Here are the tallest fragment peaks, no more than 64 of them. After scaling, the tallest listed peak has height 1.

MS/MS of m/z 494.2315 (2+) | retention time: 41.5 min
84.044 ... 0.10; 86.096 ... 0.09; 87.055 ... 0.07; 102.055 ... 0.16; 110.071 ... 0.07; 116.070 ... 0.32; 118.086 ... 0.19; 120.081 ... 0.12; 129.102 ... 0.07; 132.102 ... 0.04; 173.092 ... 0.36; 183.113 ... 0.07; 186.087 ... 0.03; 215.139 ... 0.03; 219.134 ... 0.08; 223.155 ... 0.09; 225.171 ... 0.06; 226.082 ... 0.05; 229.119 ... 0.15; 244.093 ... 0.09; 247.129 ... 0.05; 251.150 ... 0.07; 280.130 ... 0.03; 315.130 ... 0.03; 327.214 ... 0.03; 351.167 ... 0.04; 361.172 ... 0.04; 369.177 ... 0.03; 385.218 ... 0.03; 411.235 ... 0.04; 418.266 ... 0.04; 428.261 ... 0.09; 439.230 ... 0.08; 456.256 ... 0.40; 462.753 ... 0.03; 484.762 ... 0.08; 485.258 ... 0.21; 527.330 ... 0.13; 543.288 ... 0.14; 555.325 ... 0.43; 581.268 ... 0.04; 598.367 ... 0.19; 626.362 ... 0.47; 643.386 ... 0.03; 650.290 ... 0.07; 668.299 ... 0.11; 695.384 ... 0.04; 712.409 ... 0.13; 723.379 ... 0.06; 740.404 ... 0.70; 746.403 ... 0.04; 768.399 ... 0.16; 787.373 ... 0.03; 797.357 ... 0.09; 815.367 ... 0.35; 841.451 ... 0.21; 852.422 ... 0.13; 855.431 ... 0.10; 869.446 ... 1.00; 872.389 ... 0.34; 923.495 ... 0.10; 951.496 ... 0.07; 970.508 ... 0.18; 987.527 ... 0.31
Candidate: HISENSFGP
Confidence: 99%
Elemental formula: C43H62N12O15; Calculated monoisotopic mass: 986.4458 Da; Precursor mass error: +2.7 ppm; Backbone bonds with an ion: 5 of 8; Protein: Tyrosine-protein phosphatase non-receptor type 13 (PTPN13, Q12923); Location: 1227-1235; Organism: Homo sapiens
Peak annotations:
84.044 ... 0.10 [Imm-E-H2O]; 86.096 ... 0.09 [Imm-L/I]; 87.055 ... 0.07 [Imm-N]; 102.055 ... 0.16 [Imm-E]; 110.071 ... 0.07 [Imm-H]; 116.070 ... 0.32 [y1+]; 118.086 ... 0.19 [unknown]; 120.081 ... 0.12 [Imm-F]; 129.102 ... 0.07 [unknown]; 132.102 ... 0.04 [unknown]; 173.092 ... 0.36 [y2+]; 183.113 ... 0.07 [unknown]; 186.087 ... 0.03 [unknown]; 215.139 ... 0.03 [unknown]; 219.134 ... 0.08 [unknown]; 223.155 ... 0.09 [a2+]; 225.171 ... 0.06 [unknown]; 226.082 ... 0.05 [unknown]; 229.119 ... 0.15 [unknown]; 244.093 ... 0.09 [unknown]; 247.129 ... 0.05 [unknown]; 251.150 ... 0.07 [b2+]; 280.130 ... 0.03 [unknown]; 315.130 ... 0.03 [unknown]; 327.214 ... 0.03 [unknown]; 351.167 ... 0.04 [unknown]; 361.172 ... 0.04 [unknown]; 369.177 ... 0.03 [unknown]; 385.218 ... 0.03 [unknown]; 411.235 ... 0.04 [unknown]; 418.266 ... 0.04 [unknown]; 428.261 ... 0.09 [unknown]; 439.230 ... 0.08 [unknown]; 456.256 ... 0.40 [unknown]; 462.753 ... 0.03 [unknown]; 484.762 ... 0.08 [unknown]; 485.258 ... 0.21 [unknown]; 527.330 ... 0.13 [unknown]; 543.288 ... 0.14 [unknown]; 555.325 ... 0.43 [unknown]; 581.268 ... 0.04 [b5+]; 598.367 ... 0.19 [unknown]; 626.362 ... 0.47 [unknown]; 643.386 ... 0.03 [unknown]; 650.290 ... 0.07 [unknown]; 668.299 ... 0.11 [b6+]; 695.384 ... 0.04 [unknown]; 712.409 ... 0.13 [unknown]; 723.379 ... 0.06 [unknown]; 740.404 ... 0.70 [unknown]; 746.403 ... 0.04 [unknown]; 768.399 ... 0.16 [unknown]; 787.373 ... 0.03 [a7+]; 797.357 ... 0.09 [b7-H2O+]; 815.367 ... 0.35 [b7+]; 841.451 ... 0.21 [unknown]; 852.422 ... 0.13 [unknown]; 855.431 ... 0.10 [unknown]; 869.446 ... 1.00 [unknown]; 872.389 ... 0.34 [b8+]; 923.495 ... 0.10 [unknown]; 951.496 ... 0.07 [unknown]; 970.508 ... 0.18 [unknown]; 987.527 ... 0.31 [unknown]
Another precursor seems to contribute: RLGEVANEV (2+), giving y1+ 118.086, y2+ 247.129, b3+ 327.214, y3+ 361.172, b4+ 456.256, b5+ 555.325, b6+ 626.362, b7+ 740.404, b8+ 869.446

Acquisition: Taxonomy: Homo sapiens. Enzyme field: none; sample not digested. The data come from Orbitrap Fusion.